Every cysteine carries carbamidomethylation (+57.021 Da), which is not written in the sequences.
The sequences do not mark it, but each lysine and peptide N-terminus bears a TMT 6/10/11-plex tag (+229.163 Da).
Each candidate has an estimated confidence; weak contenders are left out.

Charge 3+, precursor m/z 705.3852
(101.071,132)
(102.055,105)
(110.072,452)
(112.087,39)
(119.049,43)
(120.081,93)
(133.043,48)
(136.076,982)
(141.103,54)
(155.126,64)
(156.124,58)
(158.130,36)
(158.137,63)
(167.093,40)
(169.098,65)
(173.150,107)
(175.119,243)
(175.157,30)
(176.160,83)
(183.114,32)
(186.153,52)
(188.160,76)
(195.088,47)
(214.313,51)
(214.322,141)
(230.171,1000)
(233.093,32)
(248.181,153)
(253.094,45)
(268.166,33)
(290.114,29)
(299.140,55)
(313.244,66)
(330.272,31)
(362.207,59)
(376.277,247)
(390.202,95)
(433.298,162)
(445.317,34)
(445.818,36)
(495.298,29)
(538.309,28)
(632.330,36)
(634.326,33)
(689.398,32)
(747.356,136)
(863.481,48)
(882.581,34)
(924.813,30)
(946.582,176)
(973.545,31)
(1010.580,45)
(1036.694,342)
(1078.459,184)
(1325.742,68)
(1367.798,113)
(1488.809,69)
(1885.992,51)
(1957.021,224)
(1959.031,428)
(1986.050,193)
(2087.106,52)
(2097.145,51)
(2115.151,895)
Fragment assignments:
230.17 cleaved tag
1036.69 y5
376.28 y1
1078.46 b7
747.36 b4
1367.80 y8
102.06 imm(E)
390.20 b1
120.08 imm(F)
362.21 a1
133.04 imm(C(cam))
632.33 b3
445.82 y4^2+i
445.32 y4^2
Best hit: CLEDSEDFGVKK - 99%
Mods: only the fixed ones
Molecular formula: C84[13C]12H155N18[15N]3O29S
Calculated monoisotopic mass: 2113.1334 Da
Precursor error: +0.2 ppm
Intensity explained: 30%
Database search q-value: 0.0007
Neutral mass: 2113.134 Da

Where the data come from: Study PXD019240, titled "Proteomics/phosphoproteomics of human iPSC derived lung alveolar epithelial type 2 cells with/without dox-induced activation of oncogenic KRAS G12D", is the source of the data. Material from Homo sapiens was analysed. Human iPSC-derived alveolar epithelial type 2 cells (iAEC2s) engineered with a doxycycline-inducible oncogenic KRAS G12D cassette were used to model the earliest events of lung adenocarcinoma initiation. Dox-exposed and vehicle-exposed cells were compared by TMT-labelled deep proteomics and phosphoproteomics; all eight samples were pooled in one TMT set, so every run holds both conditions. The sample: strain: iPSC line with NKX2-1 GFP and SFTPC tdTomato reporters; material: iPSC-derived alveolar epithelial type 2 cells; genotype: doxycycline-inducible KRAS G12D in AAVS1; extract: whole proteome; tmt mix: doxycycline vs vehicle. For digestion, trypsin was used. Instrument used: Q Exactive HF-X. Where isotope peaks gave a fragment's charge, it was converted to its singly charged m/z.